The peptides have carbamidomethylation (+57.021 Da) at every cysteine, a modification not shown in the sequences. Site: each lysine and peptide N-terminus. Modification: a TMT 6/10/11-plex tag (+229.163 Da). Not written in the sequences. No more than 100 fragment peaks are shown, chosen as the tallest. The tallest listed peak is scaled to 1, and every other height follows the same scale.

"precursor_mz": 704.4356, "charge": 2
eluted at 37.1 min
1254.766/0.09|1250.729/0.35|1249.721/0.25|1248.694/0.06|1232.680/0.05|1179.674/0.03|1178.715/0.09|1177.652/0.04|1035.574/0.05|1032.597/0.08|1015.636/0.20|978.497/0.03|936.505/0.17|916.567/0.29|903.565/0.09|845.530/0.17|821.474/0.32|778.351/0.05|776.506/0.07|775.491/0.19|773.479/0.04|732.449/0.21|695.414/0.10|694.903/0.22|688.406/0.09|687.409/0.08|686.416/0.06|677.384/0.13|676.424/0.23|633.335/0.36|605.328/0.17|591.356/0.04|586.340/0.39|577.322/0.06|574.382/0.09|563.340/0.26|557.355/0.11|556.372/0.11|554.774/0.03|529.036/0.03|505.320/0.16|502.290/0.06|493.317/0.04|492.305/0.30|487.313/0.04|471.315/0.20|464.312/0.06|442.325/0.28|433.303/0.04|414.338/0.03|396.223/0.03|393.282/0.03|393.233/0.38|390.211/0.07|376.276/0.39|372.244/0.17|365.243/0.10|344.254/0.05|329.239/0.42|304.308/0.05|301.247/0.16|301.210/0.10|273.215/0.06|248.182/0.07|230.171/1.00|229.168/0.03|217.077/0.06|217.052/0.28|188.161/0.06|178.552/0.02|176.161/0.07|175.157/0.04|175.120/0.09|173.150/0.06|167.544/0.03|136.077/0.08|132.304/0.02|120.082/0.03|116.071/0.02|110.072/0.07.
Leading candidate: YVALVQEK, 0.95; YVAIVQEK, 0.05
The I/L forms fit the peaks equally well.
Calculated monoisotopic mass: 1406.8539 Da
Explained intensity: 38%
Cleavages seen: 7 of 7
Measured neutral mass: 1406.857 Da
Labelled peaks under the best match: 230.171 is whole tag | 376.276 is y1 | 393.233 is b1 | 492.305 is b2 | 916.567 is y6 | 563.340 is b3 | 676.424 is b4 | 732.449 is y4 | 1015.636 is y7 | 775.491 is b5 | 845.530 is y5 | 505.320 is y2 | 365.243 is a1 | 1032.597 is b7 | 136.077 is Y immonium | 464.312 is a2 | 487.313 is y2-H2O

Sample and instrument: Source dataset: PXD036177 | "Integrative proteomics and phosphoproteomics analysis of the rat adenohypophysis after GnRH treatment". Source organism: Rattus norvegicus. Sample conditions: material: adenohypophysis; multiplexed conditions: negative control and GnRH (gonadorelin) treated. The protein sample was treated with trypsin for digestion. Mass spectrometer Q Exactive HF, fragmentation HCD.